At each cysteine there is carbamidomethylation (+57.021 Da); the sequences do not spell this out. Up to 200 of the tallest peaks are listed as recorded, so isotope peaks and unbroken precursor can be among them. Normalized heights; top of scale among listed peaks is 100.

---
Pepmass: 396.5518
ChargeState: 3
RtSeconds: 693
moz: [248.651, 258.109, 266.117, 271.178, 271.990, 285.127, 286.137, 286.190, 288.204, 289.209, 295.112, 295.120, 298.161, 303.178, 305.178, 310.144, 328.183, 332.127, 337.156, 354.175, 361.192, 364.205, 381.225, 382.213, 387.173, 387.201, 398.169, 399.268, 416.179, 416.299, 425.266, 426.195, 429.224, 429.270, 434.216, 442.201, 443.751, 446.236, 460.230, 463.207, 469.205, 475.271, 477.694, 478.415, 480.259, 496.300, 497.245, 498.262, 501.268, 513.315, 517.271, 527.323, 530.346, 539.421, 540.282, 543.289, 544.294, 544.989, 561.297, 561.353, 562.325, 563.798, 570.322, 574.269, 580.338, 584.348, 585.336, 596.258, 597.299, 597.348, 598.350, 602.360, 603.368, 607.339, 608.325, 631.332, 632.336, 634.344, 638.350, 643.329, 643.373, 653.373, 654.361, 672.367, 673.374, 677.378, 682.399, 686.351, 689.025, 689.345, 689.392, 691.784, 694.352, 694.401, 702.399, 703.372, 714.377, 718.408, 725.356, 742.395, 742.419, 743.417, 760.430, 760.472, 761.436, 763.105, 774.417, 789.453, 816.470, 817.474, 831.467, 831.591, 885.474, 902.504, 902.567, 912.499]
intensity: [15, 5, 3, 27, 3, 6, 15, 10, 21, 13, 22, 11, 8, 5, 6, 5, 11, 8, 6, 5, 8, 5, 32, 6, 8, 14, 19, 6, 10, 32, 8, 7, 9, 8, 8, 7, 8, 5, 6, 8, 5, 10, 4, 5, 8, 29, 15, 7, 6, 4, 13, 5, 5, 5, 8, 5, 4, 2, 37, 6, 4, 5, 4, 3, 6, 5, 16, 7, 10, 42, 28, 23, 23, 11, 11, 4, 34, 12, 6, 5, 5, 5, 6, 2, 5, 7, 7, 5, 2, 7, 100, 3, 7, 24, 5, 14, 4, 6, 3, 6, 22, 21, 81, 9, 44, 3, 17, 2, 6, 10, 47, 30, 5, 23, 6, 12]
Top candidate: VGEAAASGELRK 0.99
PTMs: none
Molecular formula: C49H86N16O18
Error: +2.5 ppm
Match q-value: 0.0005
Protein match: 30S ribosomal protein S1 (rpsA, Q57FY6)
Location: 447-458
Protein's organism: Brucella abortus
Order not fixed by the main ion series: V1-E3, G8-E9, L10-K12
Ions assigned: 258.11 (GEA internal); 286.14 (b3); 286.19 (y2-17); 399.27 (y3-17); 416.30 (y3); 584.35 (y5-18); 585.34 (y5-17); 602.36 (y5); 672.37 (y6-17); 689.39 (y6); 742.42 (y7-18); 743.42 (y7-18 13C); 760.43 (y7); 761.44 (y7 13C); 831.47 (y8); 885.47 (y9-17); 902.50 (y9)

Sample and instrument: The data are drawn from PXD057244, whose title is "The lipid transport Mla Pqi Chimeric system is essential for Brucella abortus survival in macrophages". The origin of the sample is Brucella abortus. Sample conditions: material: cell lysate; extract: Strep-tag affinity pull-down of MpcA (MagStrep XT beads). Digest: trypsin. Which instrument? timsTOF Pro.